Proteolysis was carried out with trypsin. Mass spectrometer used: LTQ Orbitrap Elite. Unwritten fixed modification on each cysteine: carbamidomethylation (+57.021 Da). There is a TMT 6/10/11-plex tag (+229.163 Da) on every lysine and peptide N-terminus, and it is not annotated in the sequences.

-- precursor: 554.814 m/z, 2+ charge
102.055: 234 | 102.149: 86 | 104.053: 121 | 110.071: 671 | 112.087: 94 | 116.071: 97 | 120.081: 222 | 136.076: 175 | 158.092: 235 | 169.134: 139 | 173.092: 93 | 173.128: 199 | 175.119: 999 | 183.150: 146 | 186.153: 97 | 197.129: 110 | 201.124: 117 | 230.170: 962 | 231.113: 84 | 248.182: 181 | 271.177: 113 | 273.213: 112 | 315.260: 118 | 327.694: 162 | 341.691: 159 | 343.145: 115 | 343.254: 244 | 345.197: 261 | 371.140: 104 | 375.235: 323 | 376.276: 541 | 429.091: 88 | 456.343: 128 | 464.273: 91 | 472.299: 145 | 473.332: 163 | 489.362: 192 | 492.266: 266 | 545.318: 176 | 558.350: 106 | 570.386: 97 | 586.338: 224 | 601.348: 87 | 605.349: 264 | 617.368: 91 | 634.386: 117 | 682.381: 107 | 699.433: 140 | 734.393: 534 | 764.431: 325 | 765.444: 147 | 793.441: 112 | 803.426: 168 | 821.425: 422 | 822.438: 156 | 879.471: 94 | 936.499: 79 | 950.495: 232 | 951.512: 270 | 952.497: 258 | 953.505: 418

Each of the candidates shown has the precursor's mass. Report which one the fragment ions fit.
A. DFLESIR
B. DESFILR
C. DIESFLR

Option: A; peptide: DFLESIR. Totals of matched b and y ions: 9 for A, 4 for B and 4 for C.

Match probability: 99%
Annotated peaks:
y1: 175.12
cleaved tag: 230.17
b4: 734.39
b5: 821.43
y6: 764.43
y3: 375.24
b2: 492.27
b3: 605.35
b1: 345.20
y1-NH3: 158.09
E immonium: 102.06
F immonium: 120.08
y2-NH3: 271.18
R-NH3 immonium: 112.09
y5: 617.37
a2: 464.27